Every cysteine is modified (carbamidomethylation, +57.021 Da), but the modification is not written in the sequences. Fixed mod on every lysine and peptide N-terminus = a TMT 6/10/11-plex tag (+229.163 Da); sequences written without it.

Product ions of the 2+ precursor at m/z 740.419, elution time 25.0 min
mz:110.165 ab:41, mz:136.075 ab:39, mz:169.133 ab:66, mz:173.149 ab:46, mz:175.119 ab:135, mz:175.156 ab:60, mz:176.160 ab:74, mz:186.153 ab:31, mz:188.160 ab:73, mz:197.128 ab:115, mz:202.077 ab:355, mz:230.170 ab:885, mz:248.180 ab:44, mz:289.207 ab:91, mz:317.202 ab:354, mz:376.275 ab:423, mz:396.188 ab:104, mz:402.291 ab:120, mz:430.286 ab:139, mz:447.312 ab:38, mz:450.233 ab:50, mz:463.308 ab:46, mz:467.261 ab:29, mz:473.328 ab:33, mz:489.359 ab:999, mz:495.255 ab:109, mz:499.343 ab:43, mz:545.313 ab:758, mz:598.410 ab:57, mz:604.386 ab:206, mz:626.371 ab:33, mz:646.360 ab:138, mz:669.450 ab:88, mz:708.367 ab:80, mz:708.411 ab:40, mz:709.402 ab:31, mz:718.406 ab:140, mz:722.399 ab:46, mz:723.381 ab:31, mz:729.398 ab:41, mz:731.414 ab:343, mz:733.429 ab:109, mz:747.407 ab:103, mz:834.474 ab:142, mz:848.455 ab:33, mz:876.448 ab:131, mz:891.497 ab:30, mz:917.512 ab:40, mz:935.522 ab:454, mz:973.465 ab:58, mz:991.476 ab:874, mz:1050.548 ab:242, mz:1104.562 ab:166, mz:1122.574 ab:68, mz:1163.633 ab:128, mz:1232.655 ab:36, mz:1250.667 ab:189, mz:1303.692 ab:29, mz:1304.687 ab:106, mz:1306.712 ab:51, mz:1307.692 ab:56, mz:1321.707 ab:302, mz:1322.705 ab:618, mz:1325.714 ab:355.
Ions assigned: 376.28: y1 | 489.36: y2 | 604.39: y3 | 733.43: y4 | 834.47: y5 | 935.52: y6 | 1050.55: y7 | 1163.63: y8 | 317.20: b1 | 430.29: b2 | 545.31: b3 | 646.36: b4 | 747.41: b5 | 876.45: b6 | 991.48: b7 | 1104.56: b8 | 917.51: y6-H2O | 729.40: b5-H2O | 973.47: b7-H2O | 289.21: a1 | 402.29: a2 | 848.46: a6 | 731.41: prec-H2O(2+) | 230.17: tag ion
Best match: SIDTTEDLK (0.99)
PTMs: only the fixed ones | Explained intensity: 64% | Backbone bonds with an ion: 8 of 8 | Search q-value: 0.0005 | Protein: Ribosomal RNA small subunit methyltransferase H (rsmH, A0AAJ1R1J3) | Position in protein: 169-177 | Neutral mass: 1478.823 Da | Order not shown by the fragments: none

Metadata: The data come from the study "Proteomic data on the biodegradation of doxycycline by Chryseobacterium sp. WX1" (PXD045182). The sample originates from Chryseobacterium sp. P567. Experimental condition: strain: WX1; material: cells; time: 24 h; medium: doxycycline degradation medium. The proteins underwent trypsin digestion. Instrument: Orbitrap Exploris 480 (fragmentation by HCD).